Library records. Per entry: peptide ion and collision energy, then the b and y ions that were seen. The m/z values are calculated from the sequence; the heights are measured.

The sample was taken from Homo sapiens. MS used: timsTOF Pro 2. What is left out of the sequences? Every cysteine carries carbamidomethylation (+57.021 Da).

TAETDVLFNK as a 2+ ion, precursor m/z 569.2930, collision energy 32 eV
261.156; I=56 (y2)
403.182; I=74 (b4)
408.224; I=79 (y3)
518.209; I=50 (b5)
521.308; I=41 (y4)
617.278; I=79 (b6)
836.451; I=60 (y7)
965.494; I=46 (y8)
991.473; I=100 (b9)
1036.531; I=60 (y9)

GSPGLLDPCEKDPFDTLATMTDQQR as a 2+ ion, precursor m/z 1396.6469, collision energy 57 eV
431.236; I=100 (y3)
647.311; I=57 (y5)
737.383; I=88 (b8)
879.399; I=86 (y7)
1269.578; I=39 (b12)

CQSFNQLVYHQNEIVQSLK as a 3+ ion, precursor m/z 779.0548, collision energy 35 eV
289.096; I=43 (b2)
687.440; I=55 (y6)
729.391; I=100 (y12++)
785.933; I=72 (y13++)
906.984; I=91 (y15++)
1024.034; I=69 (y17++)
1058.584; I=50 (y9)
1195.643; I=66 (y10)

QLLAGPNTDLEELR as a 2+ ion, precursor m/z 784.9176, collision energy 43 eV
242.150; I=63 (b2)
355.234; I=100 (b3)
417.246; I=54 (y3)
426.271; I=77 (b4)
546.288; I=72 (y4)
659.372; I=64 (y5)
774.399; I=96 (y6)
875.447; I=33 (y7)
989.490; I=26 (y8)
1086.543; I=86 (y9)
1143.564; I=87 (y10)
1214.601; I=46 (y11)
1327.685; I=5 (y12)